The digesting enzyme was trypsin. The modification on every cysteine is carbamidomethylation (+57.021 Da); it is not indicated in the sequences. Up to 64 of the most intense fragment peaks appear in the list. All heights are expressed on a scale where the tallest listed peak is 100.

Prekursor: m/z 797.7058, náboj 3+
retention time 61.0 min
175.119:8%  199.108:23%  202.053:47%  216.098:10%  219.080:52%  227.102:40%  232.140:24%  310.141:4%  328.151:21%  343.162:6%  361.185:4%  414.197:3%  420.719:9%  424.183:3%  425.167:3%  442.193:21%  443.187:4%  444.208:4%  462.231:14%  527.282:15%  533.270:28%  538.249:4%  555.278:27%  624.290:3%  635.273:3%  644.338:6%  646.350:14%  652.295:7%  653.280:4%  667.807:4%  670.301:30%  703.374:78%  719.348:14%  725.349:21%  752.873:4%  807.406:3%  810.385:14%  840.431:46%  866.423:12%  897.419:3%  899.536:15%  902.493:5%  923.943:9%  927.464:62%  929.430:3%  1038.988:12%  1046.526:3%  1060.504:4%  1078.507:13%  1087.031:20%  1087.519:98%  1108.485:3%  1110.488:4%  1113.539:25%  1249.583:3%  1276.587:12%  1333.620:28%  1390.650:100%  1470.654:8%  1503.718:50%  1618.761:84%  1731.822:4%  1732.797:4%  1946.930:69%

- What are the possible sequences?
    AM[+15.9949]PETNIDLGGYWSHGLATEGR, 0.99

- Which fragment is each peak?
  175.119 = y1 | 232.140 = y2 | 361.185 = y3 | 462.231 = y4 | 533.270 = y5 | 646.350 = y6 | 703.374 = y7 | 840.431 = y8 | 420.719 = y8++ | 927.464 = y9 | 1113.539 = y10 | 1333.620 = y12 | 1390.650 = y13 | 1503.718 = y14 | 1618.761 = y15 | 1731.822 = y16 | 866.423 = y16++ | 1946.930 = y18 | 1087.031 = y20++ | 219.080 = b2 | 1078.507 = y20-NH3++ | 199.108 = internal PE-CO | 216.098 = internal TN | 227.102 = internal PE | 310.141 = internal PET-H2O | 328.151 = internal PET | 343.162 = internal NID | 442.193 = internal PETN | 444.208 = internal TNID | 555.278 = internal PETNI | 670.301 = internal PETNID